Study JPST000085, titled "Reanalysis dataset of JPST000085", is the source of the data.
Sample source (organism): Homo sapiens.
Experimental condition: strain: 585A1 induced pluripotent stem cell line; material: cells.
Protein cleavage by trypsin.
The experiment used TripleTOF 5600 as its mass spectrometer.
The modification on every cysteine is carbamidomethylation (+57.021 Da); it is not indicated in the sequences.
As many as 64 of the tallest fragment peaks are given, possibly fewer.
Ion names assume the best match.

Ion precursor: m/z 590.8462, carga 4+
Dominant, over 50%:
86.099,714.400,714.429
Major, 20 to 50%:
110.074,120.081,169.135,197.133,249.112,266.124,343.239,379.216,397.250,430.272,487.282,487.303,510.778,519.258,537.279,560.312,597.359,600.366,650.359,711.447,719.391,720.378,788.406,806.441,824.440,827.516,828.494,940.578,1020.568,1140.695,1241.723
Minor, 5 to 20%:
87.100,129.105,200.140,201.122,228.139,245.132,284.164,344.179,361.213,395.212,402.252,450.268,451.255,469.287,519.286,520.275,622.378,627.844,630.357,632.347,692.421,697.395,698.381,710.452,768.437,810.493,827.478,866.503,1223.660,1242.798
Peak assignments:
y3 343.24
y4 430.27
y5 487.28
y6 600.37
y7 714.40
y9 940.58
y11 1140.70
y12 1241.72
b2 266.12
b3 379.22
b5 537.28
b6 650.36
b8 824.44
b10++ 510.78
b11++ 560.31
y7-NH3 697.40
y14-H2O++ 711.45
b5-H2O 519.26
b6-H2O 632.35
b7-H2O 719.39
b7-NH3 720.38
int(SI) 201.12
int(PVVTSL) 597.36
L/I immonium 86.10
Interpretation: HQLASISSPVVTSLLINLGSPVK (prob. 0.99)
PTMs: none; Calculated monoisotopic mass: 2359.3475 Da; Precursor error: +3.5 ppm; Intensity explained: 49%; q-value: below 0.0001; Source protein: HEAT repeat-containing protein 1 (HEATR1, Q9H583); Position in protein: 910-932; Organism: Homo sapiens; Precursor neutral mass: 2359.356 Da; Residues whose order the peaks leave open: H1-Q2, A4-S5, P9-V10, S13-L14, P21-K23